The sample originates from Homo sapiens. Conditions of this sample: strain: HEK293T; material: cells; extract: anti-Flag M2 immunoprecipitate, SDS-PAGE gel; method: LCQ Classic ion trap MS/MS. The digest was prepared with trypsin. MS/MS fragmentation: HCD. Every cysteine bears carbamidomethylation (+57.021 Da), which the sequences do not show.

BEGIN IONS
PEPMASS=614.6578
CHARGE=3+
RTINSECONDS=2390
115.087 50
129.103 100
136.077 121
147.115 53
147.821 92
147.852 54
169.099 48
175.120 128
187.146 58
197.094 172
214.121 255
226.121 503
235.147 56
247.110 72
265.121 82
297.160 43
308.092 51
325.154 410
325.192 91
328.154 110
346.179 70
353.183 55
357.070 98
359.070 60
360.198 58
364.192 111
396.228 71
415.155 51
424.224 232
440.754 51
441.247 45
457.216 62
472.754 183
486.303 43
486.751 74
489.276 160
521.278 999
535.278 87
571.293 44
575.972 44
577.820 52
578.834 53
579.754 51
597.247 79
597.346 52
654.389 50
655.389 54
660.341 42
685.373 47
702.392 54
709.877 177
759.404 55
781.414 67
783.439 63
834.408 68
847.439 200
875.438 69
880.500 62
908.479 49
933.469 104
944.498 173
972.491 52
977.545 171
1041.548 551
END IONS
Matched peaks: 147.115 is y1 +K, 847.439 is y7, 944.498 is y8 +P, 472.754 is y8^2, 1041.548 is y9 +P, 521.278 is y9^2, 577.820 is y10^2 +I, 709.877 is y12^2 +YT, 759.404 is y13^2 +V, 197.094 is b2 +(+27.99)-AP, 325.154 is b3 +Q, 424.224 is b4 +V, 129.103 is y1-H2O, 783.439 is y7-CH4SO, 880.500 is y8-CH4SO, 440.754 is y8-CH4SO^2, 977.545 is y9-CH4SO, 489.276 is y9-CH4SO^2, 169.099 is a2, 297.160 is a3, 396.228 is a4, 226.121 is internal PQ, 247.110 is internal YT-H2O, 265.121 is internal YT, 325.192 is internal PQV, 346.179 is internal VYT-H2O, 364.192 is internal VYT, 702.392 is internal PQVYTI, 136.077 is Imm-Y
Top candidate: (+27.99)-APQVYTIPPPKEQM(+15.99)AK (strong, 85%)
PTMs: formylation on the N-terminus and oxidation on M14; Calculated mass: 1840.9393 Da; Intensity explained: 68%; Backbone bonds with an ion: 8 of 15; Order taken from the database: A1-P2, Y5-T6, P10-A15